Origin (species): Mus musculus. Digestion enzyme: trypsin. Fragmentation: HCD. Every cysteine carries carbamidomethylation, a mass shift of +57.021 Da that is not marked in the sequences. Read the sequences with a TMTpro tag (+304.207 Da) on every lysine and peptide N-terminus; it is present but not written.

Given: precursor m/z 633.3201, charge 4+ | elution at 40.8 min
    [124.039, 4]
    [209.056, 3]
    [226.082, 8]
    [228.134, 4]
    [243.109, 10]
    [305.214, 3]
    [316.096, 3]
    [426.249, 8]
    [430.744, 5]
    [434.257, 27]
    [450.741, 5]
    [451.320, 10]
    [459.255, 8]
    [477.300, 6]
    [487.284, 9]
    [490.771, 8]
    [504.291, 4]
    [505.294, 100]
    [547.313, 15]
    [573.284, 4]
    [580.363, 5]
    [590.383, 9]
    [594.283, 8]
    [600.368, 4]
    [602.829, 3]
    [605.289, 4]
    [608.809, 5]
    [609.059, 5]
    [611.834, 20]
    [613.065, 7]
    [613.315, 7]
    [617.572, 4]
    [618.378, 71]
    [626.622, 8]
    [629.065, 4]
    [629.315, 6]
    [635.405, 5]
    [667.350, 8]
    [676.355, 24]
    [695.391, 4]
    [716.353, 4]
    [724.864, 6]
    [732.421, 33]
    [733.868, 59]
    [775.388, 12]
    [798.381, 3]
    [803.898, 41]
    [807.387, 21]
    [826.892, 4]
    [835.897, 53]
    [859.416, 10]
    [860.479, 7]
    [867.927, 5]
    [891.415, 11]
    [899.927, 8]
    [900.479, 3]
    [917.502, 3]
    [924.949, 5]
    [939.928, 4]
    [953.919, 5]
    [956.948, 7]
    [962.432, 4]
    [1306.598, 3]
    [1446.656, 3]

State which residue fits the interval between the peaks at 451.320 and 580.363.
The gap amounts to 129.043; the matching residue is glutamate (E) at residue mass 129.043.

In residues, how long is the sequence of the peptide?
Its length is 16 residues.

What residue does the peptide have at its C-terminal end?
That is lysine (K).

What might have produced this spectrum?
EAINQGM(ox)DEELERDEK
Confidence in the match: 0.99
Close rivals: none

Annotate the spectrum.
228.134 internal IN | 243.109 internal NQ | 305.214 whole tag | 426.249 y4^2+ | 434.257 b1 | 451.320 y1 | 477.300 a2 | 487.284 b2-18 | 490.771 y5^2+ | 505.294 b2 | 547.313 y6^2+ | 580.363 y2 | 590.383 a3 | 600.368 b3-18 | 602.829 y7-18^2+ | 611.834 y7^2+ | 618.378 b3 | 629.065 precursor-17^4+ | 629.315 precursor-17^4+ 13C | 667.350 y8-18^2+ | 676.355 y8^2+ | 695.391 y3 | 724.864 y9-18^2+ | 732.421 b4 | 733.868 y9^2+ | 775.388 y10-64^2+ | 798.381 y10-18^2+ | 803.898 y11-64^2+ | 807.387 y10^2+ | 826.892 y11-18^2+ | 835.897 y11^2+ | 860.479 b5 | 867.927 y12-64^2+ | 891.415 y12-17^2+ | 899.927 y12^2+ | 900.479 b6-17 | 917.502 b6 | 924.949 y13-64^2+ | 956.948 y13^2+

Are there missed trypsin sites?
n = 1; after R13.

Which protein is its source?
Pyruvate dehydrogenase E1 component subunit beta, mitochondrial (Pdhb, Q9D051), residues 37 to 52.